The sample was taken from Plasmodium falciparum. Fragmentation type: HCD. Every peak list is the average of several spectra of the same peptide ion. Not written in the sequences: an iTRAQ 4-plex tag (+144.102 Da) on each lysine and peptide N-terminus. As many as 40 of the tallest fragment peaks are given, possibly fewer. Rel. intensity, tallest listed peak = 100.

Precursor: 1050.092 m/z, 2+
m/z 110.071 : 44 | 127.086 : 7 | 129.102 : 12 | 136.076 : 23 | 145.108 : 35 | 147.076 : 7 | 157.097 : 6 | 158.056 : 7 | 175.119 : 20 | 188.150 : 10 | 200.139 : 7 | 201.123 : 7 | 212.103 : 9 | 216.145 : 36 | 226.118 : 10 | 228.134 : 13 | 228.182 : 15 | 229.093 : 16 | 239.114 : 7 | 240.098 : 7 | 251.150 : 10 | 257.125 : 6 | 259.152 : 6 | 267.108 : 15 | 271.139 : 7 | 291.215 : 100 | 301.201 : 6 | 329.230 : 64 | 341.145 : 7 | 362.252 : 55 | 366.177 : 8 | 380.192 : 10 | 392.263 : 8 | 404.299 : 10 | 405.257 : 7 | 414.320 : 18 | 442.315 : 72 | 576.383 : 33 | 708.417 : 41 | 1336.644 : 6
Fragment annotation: 291.22 y(1), 362.25 y(2), 576.38 y(4), 216.15 b(1), 329.23 b(2), 442.32 b(3), 708.42 b(5), 188.15 a(1), 414.32 a(3), 201.12 internal TV, 239.11 internal HE-28, 251.15 internal LH, 257.13 internal QQ, 267.11 internal HE, 366.18 internal HEV, 380.19 internal LHE, 110.07 immonium H, 145.11 intact tag
Best match: AILHEVMEQQTVTIAK
Conf.: fairly high, 90%
Competing matches: none
Chemical formula: C87[13C]6H159N23[15N]2O27S; Theoretical neutral mass: 2098.1700 Da; Cleavages seen: 7 of 15